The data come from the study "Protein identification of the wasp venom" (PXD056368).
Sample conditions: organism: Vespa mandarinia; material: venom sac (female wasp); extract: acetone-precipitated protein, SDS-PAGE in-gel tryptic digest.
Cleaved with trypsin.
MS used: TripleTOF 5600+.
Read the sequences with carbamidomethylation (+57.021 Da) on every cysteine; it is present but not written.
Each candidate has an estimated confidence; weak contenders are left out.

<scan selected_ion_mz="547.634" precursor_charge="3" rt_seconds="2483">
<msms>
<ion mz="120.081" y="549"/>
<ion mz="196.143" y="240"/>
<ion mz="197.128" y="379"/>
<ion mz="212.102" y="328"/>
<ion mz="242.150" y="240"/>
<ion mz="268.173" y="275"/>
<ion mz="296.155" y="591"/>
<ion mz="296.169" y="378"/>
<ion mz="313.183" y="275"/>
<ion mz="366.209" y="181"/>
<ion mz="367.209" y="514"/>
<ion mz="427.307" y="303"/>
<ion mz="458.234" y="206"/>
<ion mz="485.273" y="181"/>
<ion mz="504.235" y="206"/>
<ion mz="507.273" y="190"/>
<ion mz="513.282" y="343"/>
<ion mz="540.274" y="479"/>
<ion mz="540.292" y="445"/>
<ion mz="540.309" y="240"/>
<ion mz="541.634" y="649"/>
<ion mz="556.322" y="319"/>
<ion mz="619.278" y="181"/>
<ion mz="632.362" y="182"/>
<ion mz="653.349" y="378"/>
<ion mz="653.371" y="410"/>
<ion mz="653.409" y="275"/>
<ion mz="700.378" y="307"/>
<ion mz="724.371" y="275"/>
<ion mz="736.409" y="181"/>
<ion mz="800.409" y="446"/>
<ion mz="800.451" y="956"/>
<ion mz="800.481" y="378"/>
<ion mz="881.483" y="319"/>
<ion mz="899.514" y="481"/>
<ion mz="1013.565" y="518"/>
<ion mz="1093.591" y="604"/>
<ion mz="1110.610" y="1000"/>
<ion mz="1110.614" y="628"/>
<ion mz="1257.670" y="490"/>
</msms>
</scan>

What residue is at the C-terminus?
Arginine, R.

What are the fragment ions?
- 120.081: immonium F
- 212.102: int. PN
- 242.150: b_2
- 296.155: b_3-NH3
- 313.183: b_3
- 366.209: b_4-H2O
- 507.273: y_8++
- 513.282: b_5-H2O
- 540.292: y_4
- 541.634: parent-H2O+++
- 653.371: y_5
- 700.378: y_12++
- 724.371: b_7-H2O
- 800.451: y_6
- 881.483: y_7-H2O
- 899.514: y_7
- 1013.565: y_8
- 1093.591: y_9-NH3
- 1110.610: y_9
- 1257.670: y_10

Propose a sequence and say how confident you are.
QLAAFPNVFIHVER (0.99)